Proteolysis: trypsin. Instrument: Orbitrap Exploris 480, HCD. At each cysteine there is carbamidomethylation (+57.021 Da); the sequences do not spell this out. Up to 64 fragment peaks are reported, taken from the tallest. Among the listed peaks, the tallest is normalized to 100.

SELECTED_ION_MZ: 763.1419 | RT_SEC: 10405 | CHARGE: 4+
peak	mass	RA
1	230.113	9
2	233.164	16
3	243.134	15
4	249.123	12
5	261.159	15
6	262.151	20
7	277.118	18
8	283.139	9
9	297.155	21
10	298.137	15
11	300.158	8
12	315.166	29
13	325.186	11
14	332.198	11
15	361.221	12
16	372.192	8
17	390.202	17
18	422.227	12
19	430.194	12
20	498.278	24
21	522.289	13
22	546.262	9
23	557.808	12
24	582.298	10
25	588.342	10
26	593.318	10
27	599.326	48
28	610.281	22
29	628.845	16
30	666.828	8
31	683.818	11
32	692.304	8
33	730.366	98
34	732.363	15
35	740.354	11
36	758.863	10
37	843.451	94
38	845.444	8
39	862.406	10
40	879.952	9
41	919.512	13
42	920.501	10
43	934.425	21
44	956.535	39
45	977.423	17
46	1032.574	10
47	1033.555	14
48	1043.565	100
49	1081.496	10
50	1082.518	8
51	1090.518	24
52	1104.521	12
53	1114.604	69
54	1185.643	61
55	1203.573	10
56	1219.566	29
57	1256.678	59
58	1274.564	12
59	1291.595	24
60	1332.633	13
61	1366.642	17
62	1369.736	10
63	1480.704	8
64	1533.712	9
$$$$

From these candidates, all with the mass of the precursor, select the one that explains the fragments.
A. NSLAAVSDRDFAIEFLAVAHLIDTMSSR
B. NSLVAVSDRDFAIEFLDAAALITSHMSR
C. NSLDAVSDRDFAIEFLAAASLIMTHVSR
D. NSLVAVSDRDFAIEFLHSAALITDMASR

C - NSLDAVSDRDFAIEFLAAASLIMTHVSR. The number of matched b and y ions is 3 for A, 2 for B, 20 for C and 3 for D.

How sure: 99%
Peak annotations:
AAS internal	230.113
FL-CO internal	233.164
IE internal	243.134
EF-CO internal	249.123
FL internal	261.159
y2	262.151
EF internal	277.118
b3-H2O	297.155
b3-NH3	298.137
LDA internal	300.158
b3	315.166
FAI internal	332.198
y3	361.221
IEF-H2O internal	372.192
IEF internal	390.202
y7++	422.227
b4	430.194
y4	498.278
y9++	522.289
y10++	557.808
y11++	593.318
y5	599.326
y12++	628.845
y6	730.366
y7	843.451
y8	956.535
y9	1043.565
y10	1114.604
y11	1185.643
y12	1256.678
b12-NH3	1274.564
b12	1291.595
b14	1533.712